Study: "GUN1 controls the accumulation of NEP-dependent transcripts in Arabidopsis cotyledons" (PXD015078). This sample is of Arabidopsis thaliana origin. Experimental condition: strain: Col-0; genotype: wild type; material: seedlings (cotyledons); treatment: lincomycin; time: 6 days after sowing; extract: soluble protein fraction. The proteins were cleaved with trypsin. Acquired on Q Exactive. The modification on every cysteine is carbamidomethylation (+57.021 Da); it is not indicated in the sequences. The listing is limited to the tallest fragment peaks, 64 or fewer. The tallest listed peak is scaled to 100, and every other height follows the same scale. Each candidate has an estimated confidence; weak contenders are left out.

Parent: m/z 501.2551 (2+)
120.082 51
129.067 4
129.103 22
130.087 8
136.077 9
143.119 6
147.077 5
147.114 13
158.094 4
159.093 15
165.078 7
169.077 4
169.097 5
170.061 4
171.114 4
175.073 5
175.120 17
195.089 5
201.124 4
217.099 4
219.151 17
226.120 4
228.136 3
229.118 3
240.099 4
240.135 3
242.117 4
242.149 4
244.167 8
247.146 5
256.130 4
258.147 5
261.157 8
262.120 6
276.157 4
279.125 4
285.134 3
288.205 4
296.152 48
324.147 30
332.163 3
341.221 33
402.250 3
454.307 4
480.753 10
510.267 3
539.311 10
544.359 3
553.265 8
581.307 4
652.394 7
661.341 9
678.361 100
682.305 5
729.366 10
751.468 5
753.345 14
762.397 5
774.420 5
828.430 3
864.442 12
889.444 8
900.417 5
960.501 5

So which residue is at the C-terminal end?
Arginine [R].

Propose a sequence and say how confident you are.
#1 HWPAYTAR: 99%

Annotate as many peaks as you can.
136.077 [immonium Y], 158.094 [y(1)-NH3], 159.093 [immonium W], 175.120 [y(1)], 296.152 [a(2)], 324.147 [b(2)], 332.163 [PAY internal], 510.267 [y(4)], 581.307 [y(5)], 678.361 [y(6)], 864.442 [y(7)]